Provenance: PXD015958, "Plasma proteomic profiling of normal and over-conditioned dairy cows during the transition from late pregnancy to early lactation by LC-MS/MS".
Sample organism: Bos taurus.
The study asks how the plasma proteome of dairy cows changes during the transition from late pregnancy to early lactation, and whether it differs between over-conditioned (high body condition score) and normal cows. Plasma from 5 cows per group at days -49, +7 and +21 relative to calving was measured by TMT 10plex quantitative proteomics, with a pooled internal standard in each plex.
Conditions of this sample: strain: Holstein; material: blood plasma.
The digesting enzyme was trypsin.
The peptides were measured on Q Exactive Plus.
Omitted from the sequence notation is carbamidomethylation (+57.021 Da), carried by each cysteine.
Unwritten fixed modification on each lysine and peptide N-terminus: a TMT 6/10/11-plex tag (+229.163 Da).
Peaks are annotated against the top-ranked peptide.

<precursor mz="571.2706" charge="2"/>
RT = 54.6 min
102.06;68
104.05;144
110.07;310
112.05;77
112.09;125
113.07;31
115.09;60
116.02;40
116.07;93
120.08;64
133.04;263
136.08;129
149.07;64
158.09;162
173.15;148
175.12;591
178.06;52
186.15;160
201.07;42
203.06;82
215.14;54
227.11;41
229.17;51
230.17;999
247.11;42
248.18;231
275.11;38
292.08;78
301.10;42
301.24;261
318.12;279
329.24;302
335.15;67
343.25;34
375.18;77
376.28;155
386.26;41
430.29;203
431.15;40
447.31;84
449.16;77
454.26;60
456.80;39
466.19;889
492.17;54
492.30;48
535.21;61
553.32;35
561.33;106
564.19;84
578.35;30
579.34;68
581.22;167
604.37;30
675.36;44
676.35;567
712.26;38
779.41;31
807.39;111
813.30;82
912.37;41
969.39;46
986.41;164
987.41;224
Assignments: 104.05: immonium M; 112.09: immonium R-NH3; 133.04: immonium C(cam); 158.09: y1-NH3; 175.12: y1; 230.17: cleaved tag; 292.08: internal MC; 301.24: a1; 318.12: y2-NH3; 329.24: b1; 335.15: y2; 430.29: b2; 449.16: y3-NH3; 466.19: y3; 561.33: b3; 564.19: y4-NH3; 581.22: y4; 676.35: b4; 712.26: y5; 807.39: b5; 813.30: y6
Best candidate: VTMN[+0.9840]MCR (confidence 0.99)
PTMs: deamidation on N4
Chemical formula: C42[13C]4H81N12[15N]O14S3
Calculated mass: 1140.5293 Da
Intensity explained: 63%
Bonds covered: 6 of 6
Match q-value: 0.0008
Protein match: Alpha-2-macroglobulin (A2M, Q7SIH1)
Organism: Bos taurus
Neutral mass: 1140.527 Da